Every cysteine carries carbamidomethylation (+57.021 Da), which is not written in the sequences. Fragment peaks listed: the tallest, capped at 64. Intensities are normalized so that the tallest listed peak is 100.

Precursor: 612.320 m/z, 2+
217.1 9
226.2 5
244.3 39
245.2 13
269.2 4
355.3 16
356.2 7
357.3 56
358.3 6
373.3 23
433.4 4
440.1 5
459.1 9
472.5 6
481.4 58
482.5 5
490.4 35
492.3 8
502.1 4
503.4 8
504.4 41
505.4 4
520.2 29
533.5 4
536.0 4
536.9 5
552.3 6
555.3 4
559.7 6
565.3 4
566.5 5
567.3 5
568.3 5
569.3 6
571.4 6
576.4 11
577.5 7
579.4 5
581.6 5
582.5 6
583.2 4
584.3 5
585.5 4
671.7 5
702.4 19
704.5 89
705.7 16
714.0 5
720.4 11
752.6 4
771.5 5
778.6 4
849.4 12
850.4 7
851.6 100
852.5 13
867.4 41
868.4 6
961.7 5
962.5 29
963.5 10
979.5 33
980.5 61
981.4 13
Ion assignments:
244.3	y2 +PK
357.3	y3 +L
504.4	y4 +F
704.5	y6 +SL
851.6	y7 +F
979.5	y8 +Q
490.4	y8++
373.3	b3 +DEQ
520.2	b4 +F
720.4	b6 +SL
867.4	b7 +F
980.5	b8 +L
226.2	y2-H2O
961.7	y8-H2O
355.3	b3-H2O
702.4	b6-H2O
849.4	b7-H2O
962.5	b8-H2O
217.1	a2
492.3	a4
358.3	y3 13C
505.4	y4 13C
705.7	y6 13C
852.5	y7 13C
868.4	b7 13C
963.5	b8-H2O 13C
981.4	b8 13C
Peptide call: DEQFSLFLPK
Estimated confidence: 99%
Mods: none
Monoisotopic mass: 1222.6234 Da
Explained intensity: 74%
Cleavages seen: 6 of 9
Order not fixed by the main ion series: D1-E2, S5-L6, P9-K10

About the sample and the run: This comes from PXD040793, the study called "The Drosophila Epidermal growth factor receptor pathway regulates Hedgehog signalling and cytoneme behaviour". The sample analysed here came from Drosophila melanogaster. The protease here was trypsin. The instrument was LTQ Orbitrap Velos, and the fragmentation method was CID. Expect fragment mass errors of up to 0.5 m/z.